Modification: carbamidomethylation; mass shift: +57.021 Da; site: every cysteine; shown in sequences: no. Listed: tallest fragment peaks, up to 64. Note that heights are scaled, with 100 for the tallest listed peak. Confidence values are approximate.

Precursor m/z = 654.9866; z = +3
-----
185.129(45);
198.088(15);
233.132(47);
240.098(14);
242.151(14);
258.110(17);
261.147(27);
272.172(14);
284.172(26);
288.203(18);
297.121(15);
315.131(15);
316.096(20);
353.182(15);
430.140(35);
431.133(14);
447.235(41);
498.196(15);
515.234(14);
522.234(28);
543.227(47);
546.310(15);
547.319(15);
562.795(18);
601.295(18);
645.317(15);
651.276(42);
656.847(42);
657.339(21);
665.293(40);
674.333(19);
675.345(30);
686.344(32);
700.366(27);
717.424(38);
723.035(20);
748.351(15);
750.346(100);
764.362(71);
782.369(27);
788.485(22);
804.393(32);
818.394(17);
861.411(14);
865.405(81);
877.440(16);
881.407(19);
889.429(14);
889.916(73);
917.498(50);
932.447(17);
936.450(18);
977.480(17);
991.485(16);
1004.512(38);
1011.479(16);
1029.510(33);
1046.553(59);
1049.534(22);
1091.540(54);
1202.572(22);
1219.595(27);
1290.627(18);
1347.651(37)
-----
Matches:
1. AIGSASEGAQSSLQ(deam)EVYHK - firm, 99%
PTMs: deamidation on Q14; Monoisotopic mass: 1961.9330 Da; Precursor mass error: +2.5 ppm; Share of listed intensity explained: 34%; Bond coverage: 13 of 18; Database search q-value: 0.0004; Source protein: Proteasome subunit alpha type-5 (PSMA5, P28066); Protein's organism: Homo sapiens; Precursor neutral mass: 1961.938 Da
What each peak is:
- b2, 185.13
- int. EGA-H2O, 240.10
- b3, 242.15
- int. EGA, 258.11
- y2, 284.17
- y3, 447.24
- y4, 546.31
- y10-H2O++, 601.30
- y5-H2O, 657.34
- y12++, 674.33
- y5, 675.35
- y14++, 782.37
- y6, 804.39
- y16++, 861.41
- y17-NH3++, 881.41
- y17++, 889.92
- y8, 1004.51
- y9, 1091.54
- y10-NH3, 1202.57
- y10, 1219.60
- y11, 1290.63
- y12, 1347.65

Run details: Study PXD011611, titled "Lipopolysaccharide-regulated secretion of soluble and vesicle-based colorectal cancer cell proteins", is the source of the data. Sample from Homo sapiens. Sample details: health: colorectal cancer. The proteins underwent trypsin digestion. Peptides were fragmented with HCD and the spectra were recorded on Q Exactive.